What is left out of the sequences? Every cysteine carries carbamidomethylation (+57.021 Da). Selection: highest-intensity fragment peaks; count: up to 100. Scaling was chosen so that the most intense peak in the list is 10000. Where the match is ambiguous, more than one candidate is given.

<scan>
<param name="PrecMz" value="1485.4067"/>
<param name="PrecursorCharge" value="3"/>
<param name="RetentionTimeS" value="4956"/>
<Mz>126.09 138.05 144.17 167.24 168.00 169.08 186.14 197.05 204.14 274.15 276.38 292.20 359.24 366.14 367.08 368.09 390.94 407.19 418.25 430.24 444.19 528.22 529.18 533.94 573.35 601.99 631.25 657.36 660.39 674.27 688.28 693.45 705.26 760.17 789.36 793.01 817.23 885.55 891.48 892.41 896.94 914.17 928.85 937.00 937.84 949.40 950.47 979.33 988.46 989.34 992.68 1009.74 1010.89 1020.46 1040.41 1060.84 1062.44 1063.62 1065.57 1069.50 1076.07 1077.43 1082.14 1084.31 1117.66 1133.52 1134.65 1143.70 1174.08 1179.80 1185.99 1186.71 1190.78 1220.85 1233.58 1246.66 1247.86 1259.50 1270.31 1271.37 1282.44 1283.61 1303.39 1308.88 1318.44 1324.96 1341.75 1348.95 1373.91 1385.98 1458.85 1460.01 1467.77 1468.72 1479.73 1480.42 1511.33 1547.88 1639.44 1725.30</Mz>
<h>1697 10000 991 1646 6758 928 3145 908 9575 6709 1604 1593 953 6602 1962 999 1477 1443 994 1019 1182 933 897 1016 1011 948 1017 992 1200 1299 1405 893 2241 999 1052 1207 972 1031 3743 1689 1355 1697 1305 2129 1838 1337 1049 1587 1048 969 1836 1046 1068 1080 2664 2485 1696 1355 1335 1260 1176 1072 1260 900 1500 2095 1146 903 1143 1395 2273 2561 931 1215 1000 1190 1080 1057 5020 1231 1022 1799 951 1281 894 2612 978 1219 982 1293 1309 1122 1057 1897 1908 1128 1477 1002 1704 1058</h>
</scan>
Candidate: AGFEWNEDGAGTTPSPGLQPAHLTFPLDYHLNQ(deam)PFIFVLR, very likely / AGFEWNEDGAGTTPSPGLQPAHLTFPLDYHLN(deam)QPFIFVLR, long shot
Chemical formula: C208H297N51O59; Theoretical neutral mass: 4453.1808 Da; Bond coverage: 11 of 39; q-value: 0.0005; Protein match: Pigment epithelium-derived factor (SERPINF1, P36955); Protein positions: 360-399; Species: Homo sapiens; Observed mass: 4453.198 Da; Residues whose order the peaks leave open: A1-N6, E7-D8, G11-T13, P16-Q19, P20-D28, Y29-N32, P34-R40
Explained peaks for the leading candidate:
688.28  b6-NH3
705.26  b6
817.23  b7-NH3
891.48  y7
892.41  y7 isotope
949.40  b8
988.46  b9-H2O
1020.46  y8
1040.41  y27+++
1077.43  b10
1270.31  y21++
1318.44  b13-H2O
1467.77  y25++
1479.73  precursor-H2O+++
1511.33  y26++
1547.88  y12
1725.30  y31++

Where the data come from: Taxon: Homo sapiens. Conditions of this sample: material: cerebrospinal fluid; clinical group: non-pregnant. Enzyme: trypsin. Instrument used: Orbitrap Fusion Lumos. Fragmentation used: HCD. Fragment tolerance: 0.5 m/z.